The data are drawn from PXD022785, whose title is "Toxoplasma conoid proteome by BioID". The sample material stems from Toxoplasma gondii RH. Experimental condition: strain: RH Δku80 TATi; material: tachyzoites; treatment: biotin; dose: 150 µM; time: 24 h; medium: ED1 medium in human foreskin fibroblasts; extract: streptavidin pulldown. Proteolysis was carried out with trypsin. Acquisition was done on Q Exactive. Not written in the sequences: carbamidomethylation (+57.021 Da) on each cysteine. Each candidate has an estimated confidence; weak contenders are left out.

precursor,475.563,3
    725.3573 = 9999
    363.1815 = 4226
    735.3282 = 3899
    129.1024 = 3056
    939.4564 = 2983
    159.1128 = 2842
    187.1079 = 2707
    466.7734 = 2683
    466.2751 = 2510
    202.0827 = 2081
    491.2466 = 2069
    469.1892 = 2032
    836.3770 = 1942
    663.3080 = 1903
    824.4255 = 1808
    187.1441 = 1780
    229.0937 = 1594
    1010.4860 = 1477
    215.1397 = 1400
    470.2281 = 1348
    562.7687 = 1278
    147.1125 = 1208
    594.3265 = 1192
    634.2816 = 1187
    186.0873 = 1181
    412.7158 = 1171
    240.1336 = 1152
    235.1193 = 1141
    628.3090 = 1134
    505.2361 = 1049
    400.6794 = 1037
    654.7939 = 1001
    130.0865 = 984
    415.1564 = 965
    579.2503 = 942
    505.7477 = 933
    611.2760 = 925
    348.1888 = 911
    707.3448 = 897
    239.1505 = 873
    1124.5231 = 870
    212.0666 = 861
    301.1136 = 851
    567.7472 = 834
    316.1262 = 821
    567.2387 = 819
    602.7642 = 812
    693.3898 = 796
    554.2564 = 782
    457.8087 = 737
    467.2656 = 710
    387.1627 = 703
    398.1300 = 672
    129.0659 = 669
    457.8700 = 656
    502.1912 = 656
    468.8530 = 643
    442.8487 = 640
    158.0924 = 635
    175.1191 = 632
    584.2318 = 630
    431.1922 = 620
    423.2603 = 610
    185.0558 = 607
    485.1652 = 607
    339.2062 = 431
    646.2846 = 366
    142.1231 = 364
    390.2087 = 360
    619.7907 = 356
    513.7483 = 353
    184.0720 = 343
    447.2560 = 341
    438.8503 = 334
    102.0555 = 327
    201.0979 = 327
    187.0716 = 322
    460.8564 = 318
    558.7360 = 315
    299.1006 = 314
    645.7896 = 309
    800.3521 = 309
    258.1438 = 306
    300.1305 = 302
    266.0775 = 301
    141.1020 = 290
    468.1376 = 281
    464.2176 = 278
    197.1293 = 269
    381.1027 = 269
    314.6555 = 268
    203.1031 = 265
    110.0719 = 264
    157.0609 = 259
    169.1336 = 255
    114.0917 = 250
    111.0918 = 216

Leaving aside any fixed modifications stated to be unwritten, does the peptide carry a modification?
The answer is no.

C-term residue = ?
The residue is lysine (K).

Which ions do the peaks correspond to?
imm. E (102.0555) | imm. H (110.0719) | y1-18 (129.1024) | y1-17 (130.0865) | y1 (147.1125) | int. NA-28 (158.0924) | a2 (159.1128) | int. VP-28 (169.1336) | int. SN-18 (184.0720) | int. NA (186.0873) | int. AD (187.0716) | b2 (187.1079) | int. VP (197.1293) | int. NN-28 (201.0979) | int. SN (202.0827) | int. NN (229.0937) | int. PH (235.1193) | y2-18 (258.1438) | int. NNA (300.1305) | int. NAD (301.1136) | y5(2+) (314.6555) | int. SNN (316.1262) | y6(2+) (363.1815) | int. SNNA (387.1627) | y7(2+) (412.7158) | int. NNAD (415.1564) | y8(2+) (470.2281) | y4 (491.2466) | y9(2+) (505.7477) | y10-17(2+) (554.2564) | y10(2+) (562.7687) | int. PHSQE (579.2503) | b6-17 (584.2318) | y5-17 (611.2760) | y11(2+) (619.7907) | y5 (628.3090) | y12-17(2+) (654.7939) | y12(2+) (663.3080) | y6-18 (707.3448) | y6 (725.3573) | y7 (824.4255) | y8 (939.4564) | y9 (1010.4860) | y10 (1124.5231)

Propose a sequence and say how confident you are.
#1 VSNNADVPHSQEK, 99%

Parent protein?
Myosin F (BN1205_029490, B9QML2), residues 1096 to 1108.

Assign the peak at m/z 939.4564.
The ion y8 gives the peak at m/z 939.4564; it corresponds to the last 8 residues (DVPHSQEK), charge 1+.

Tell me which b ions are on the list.
b2.